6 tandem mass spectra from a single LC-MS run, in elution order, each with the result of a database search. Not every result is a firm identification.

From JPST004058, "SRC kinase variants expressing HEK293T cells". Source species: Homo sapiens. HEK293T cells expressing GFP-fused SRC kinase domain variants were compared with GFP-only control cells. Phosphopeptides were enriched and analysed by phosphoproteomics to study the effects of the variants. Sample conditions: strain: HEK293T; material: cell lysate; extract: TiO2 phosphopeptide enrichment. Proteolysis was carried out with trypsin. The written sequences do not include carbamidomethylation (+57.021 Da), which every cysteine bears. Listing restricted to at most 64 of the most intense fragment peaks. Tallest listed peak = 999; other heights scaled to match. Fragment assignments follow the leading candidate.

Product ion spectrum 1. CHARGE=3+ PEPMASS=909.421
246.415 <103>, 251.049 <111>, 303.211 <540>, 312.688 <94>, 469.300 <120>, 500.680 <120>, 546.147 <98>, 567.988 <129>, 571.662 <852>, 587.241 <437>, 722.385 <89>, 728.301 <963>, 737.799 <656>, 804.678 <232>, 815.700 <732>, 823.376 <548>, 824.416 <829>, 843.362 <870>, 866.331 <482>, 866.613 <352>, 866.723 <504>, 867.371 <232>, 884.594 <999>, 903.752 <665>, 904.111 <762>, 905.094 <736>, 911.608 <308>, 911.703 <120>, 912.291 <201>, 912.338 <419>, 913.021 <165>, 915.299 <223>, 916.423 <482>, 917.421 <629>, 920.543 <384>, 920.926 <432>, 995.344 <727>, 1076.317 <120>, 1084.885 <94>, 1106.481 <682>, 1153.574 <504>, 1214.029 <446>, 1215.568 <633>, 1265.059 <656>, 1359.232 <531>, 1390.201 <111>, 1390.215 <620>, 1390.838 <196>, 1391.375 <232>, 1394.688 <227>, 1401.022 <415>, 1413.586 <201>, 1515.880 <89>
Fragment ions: y2 +RK 303.21, y6 917.42, y14^2+ 920.93, y16^2+ +Y(ph)K 1106.48, y18^2+ +TN 1214.03, b10 1153.57, p-NH3^3+ 903.75
Sequence: VVTTNY(ph)KPVANHQYNIEY(ph)ERK [fair, 65%] / VVTTNY(ph)KPVANHQY(ph)NIEYERK [speculative, 20%]
Species: Homo sapiens

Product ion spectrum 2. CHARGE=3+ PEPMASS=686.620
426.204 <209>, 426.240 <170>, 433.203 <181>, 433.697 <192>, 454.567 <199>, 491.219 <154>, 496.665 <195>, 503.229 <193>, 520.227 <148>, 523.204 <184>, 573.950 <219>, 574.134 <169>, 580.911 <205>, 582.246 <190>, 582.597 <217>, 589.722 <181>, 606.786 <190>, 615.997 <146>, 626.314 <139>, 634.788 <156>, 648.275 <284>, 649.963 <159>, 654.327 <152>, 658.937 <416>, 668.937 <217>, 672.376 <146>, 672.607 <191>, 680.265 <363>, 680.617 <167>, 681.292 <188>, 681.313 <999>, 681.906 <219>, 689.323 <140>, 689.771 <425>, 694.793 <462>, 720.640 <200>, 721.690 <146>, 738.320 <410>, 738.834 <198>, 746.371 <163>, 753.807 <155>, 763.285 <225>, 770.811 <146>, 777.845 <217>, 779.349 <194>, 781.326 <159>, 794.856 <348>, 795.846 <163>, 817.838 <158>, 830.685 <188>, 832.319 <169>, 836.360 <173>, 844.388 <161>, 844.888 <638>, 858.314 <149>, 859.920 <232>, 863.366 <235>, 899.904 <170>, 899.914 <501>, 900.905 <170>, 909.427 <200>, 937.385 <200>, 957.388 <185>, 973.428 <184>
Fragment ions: y5 763.29, b5 681.31, b7^2+ +PS 433.20, b11^2+ 648.28, y4-NH3 503.23, y11-H2O^2+ 680.27, p-H2O^3+ 680.62
Sequence: WTHQQPSDSDLY(ph)QMNK [tentative, 60%]

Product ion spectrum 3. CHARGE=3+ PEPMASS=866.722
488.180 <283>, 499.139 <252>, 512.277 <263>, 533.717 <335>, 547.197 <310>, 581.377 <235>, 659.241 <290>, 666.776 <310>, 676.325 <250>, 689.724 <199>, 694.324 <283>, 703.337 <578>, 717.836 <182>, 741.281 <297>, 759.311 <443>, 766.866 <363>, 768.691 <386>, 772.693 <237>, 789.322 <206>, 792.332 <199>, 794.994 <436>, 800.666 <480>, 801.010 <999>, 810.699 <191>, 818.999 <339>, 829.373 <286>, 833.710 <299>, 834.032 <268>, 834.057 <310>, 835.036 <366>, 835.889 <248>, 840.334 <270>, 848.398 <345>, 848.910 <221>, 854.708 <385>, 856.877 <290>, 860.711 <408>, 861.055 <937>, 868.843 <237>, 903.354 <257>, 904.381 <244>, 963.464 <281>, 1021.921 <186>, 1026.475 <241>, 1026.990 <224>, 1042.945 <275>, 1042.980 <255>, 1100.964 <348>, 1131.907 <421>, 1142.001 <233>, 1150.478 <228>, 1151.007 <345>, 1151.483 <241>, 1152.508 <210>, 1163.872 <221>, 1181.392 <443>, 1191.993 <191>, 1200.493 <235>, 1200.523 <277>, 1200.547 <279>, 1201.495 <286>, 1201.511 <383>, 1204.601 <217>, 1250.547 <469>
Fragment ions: y3 +Y(ph)ER 547.20, y5 +IE 789.32, y6 +N 903.35, y7^2+ +Y 533.72, y13^2+ 856.88, y18^2+ 1200.49, b13^2+ 766.87, b14^2+ +Y 848.40, b17^2+ +NIE 1026.48, y18-NH3^2+ 1191.99, b6-NH3 741.28, b12-NH3^2+ 694.32, p-H3PO4^3+ 834.06, p-H2O^3+ 860.71, p-NH3^3+ 861.06
Sequence: VVTTNY(ph)KPVANHQYNIEY(ph)ER [good, 85%]
Calculated mass: 2597.1353 Da | Matched intensity: 25% | Bonds covered: 6 of 19 | Species: Homo sapiens

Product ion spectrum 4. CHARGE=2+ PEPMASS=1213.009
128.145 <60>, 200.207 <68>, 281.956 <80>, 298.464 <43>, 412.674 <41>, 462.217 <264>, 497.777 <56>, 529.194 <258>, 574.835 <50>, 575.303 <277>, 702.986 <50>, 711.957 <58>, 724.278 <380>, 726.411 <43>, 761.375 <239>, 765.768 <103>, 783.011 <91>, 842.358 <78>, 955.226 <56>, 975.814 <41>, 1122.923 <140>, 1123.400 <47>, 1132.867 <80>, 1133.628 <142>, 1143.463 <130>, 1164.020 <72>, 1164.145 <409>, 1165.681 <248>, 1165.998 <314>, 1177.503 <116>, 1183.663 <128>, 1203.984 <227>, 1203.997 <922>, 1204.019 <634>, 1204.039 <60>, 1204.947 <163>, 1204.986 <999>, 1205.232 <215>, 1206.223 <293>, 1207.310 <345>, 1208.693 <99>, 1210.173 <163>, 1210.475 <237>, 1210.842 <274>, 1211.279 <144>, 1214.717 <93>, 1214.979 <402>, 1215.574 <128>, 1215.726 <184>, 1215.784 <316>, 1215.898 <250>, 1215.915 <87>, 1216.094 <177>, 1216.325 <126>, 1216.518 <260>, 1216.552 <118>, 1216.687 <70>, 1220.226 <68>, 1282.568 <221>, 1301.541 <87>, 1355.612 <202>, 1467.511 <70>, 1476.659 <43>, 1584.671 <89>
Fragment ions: y4 462.22, y5 +I 575.30, y7 +GE 761.38, y12 1282.57, y15 +CAA 1584.67, y16^2+ +V 842.36, b10 1143.46, b12 +GT 1301.54, b6-H2O 724.28, p-H3PO4^2+ 1164.02, p-H2O^2+ 1204.00
Sequence: EMEHNTVCAAGTS(ph)PVGEIGEEK [good, 90%]
Calculated mass: 2423.9975 Da | Matched intensity: 23% | Bonds covered: 7 of 21 | Species: Homo sapiens

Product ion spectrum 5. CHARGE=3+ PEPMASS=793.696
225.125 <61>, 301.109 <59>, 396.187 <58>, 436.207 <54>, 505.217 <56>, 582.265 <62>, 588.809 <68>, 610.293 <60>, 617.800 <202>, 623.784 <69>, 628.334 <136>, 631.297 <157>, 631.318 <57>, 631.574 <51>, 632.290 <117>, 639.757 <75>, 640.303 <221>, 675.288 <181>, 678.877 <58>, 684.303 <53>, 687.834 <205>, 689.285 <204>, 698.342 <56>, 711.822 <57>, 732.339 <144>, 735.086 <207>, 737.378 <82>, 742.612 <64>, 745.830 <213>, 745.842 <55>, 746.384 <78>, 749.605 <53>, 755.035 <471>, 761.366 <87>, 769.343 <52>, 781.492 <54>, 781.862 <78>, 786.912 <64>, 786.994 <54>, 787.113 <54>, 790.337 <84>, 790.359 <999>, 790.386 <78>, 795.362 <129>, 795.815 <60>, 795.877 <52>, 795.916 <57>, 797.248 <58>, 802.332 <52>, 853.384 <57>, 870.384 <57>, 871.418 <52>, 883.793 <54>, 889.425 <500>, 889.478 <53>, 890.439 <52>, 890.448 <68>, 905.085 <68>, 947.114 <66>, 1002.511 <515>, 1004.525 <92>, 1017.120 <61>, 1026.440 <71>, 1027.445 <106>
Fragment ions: y7 790.36, y8 +V 889.43, y9 +I 1002.51, y12^2+ +PGV 628.33, y13^2+ +S(ph) 711.82, b7 769.34, b8 +T 870.38, b12^2+ 639.76, b13^2+ +V 689.29, b14^2+ +I 745.83, b15^2+ +V 795.36, y6-H2O 675.29, y8-H2O 871.42, y8-H2O^2+ 436.21, b10-H3PO4 1026.44, b13-H3PO4^2+ 640.30, b15-H3PO4^2+ 746.38
Sequence: NDHLTSTTSS(ph)PGVIVPESSENK [fair, 65%] / NDHLTSTTS(ph)SPGVIVPESSENK [speculative, 15%]
Species: Homo sapiens

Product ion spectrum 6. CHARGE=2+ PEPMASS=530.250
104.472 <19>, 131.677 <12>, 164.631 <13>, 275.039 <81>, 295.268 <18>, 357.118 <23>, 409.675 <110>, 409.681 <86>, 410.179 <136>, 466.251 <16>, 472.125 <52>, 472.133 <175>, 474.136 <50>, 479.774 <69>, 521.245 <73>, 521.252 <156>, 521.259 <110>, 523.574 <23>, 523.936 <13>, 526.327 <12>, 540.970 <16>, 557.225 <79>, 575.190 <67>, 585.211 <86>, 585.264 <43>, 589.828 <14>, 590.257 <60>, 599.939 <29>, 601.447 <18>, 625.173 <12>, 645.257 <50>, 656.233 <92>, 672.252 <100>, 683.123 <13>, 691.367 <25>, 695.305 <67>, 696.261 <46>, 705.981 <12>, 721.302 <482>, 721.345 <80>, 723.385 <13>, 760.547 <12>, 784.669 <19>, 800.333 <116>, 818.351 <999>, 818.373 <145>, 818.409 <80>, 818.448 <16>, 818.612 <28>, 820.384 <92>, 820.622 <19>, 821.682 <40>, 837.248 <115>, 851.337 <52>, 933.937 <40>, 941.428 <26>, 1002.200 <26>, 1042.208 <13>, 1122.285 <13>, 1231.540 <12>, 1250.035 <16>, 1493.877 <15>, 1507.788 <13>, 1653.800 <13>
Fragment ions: y4 590.26, y5 +M 721.30, y6 +P 818.35, y6^2+ 409.68, y6-H2O 800.33, p-H2O^2+ 521.25, internal PMY(ph) 472.13, internal MY(ph)LS 575.19, internal LPMY(ph) 585.21
Sequence: QLPMY(ph)LSK [fair, 70%]